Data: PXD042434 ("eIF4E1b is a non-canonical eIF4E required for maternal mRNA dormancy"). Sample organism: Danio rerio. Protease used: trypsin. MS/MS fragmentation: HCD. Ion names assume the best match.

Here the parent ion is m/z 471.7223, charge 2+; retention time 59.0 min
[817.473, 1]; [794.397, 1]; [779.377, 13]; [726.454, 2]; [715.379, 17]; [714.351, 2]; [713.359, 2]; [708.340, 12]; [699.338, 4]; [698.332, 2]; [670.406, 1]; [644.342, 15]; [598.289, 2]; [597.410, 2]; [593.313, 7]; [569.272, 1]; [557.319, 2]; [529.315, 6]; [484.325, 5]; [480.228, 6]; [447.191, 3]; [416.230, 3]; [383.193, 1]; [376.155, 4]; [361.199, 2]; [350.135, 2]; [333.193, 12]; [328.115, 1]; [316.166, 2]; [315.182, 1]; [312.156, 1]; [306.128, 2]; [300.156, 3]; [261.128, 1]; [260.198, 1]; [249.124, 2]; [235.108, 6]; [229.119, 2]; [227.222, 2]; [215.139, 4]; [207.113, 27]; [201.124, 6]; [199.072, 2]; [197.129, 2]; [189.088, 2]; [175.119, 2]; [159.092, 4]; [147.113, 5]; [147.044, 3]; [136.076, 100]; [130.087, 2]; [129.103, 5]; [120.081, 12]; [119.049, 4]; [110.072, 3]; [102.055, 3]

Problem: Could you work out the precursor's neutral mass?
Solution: From (m/z − 1.00728) × 2 we get 941.430 Da.

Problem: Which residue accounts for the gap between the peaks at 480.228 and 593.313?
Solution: They sit 113.085 apart, and that matches leucine or isoleucine (L/I) (residue mass 113.084).

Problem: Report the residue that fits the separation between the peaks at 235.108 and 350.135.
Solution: Gap of 115.027 observed, consistent with residue mass 115.027 for aspartate (D).

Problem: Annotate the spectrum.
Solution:
| m/z | ion |
|---|---|
| 147.113 | y1 |
| 333.193 | y2 |
| 480.228 | y3 |
| 593.313 | y4 |
| 708.340 | y5 |
| 779.377 | y6 |
| 235.108 | b2 |
| 350.135 | b3 |
| 129.103 | y1-H2O |
| 130.087 | y1-NH3 |
| 315.182 | y2-H2O |
| 316.166 | y2-NH3 |
| 416.230 | y3-CH4SO |
| 529.315 | y4-CH4SO |
| 644.342 | y5-CH4SO |
| 715.379 | y6-CH4SO |
| 207.113 | a2 |
| 201.124 | internal-DL-CO |
| 229.119 | internal-DL |
| 261.128 | internal-LM[+15.9949] |
| 300.156 | internal-ADL |
| 376.155 | internal-DLM[+15.9949] |
| 447.191 | internal-ADLM[+15.9949] |
| 136.076 | Imm-Y |
| 159.092 | Imm-W |

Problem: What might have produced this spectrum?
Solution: YADLM[+15.9949]WK
P(correct): 0.99

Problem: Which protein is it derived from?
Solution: Dihydropteridine reductase (qdprb.2, A0A2R8PY37), residues 115 to 121; the same sequence is also encoded elsewhere (other genes: 1).

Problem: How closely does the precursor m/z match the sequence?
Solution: Error -1.7 ppm vs. calculated m/z 471.7231.

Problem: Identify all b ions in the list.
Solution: b2 and b3.

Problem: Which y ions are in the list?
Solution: y1, y2, y3, y4, y5 and y6.